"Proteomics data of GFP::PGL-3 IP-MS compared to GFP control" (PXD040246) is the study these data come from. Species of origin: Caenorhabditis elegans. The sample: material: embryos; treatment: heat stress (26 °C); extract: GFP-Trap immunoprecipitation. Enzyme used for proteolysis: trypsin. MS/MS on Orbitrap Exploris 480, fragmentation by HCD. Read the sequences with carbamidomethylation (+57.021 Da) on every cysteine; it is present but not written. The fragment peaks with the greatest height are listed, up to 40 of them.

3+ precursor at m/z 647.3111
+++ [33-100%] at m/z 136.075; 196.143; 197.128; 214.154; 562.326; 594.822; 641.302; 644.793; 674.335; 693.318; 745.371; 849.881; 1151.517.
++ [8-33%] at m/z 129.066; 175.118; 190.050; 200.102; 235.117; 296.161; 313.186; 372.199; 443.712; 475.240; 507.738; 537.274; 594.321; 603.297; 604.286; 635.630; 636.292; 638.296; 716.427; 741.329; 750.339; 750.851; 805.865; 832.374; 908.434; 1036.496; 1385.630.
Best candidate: QIAQNPHDQYAAQNWR
Probability correct: 0.99
Modified residues: none
Matched intensity: 70%
Backbone bonds with an ion: 13 of 15
Species: Caenorhabditis elegans
Measured neutral mass: 1938.911 Da
Residues whose order the peaks leave open: Q1-I2, N14-W15
Interpreted peaks:
641.302 → p-H2O+++
214.154 → a2+
693.318 → y11++
849.881 → y14++
644.793 → y10++
674.335 → y5+
1151.517 → y9+
745.371 → y6+
136.075 → imm(Y)
200.102 → int AQ
1036.496 → y8+
507.738 → b9-H2O++
908.434 → y7+
603.297 → y4+
475.240 → y3+
1385.630 → y11+
313.186 → b3+
537.274 → b5-H2O+
750.339 → y12++
296.161 → b3-NH3+
443.712 → b8-H2O++
741.329 → y12-H2O++
235.117 → int PH
175.118 → y1+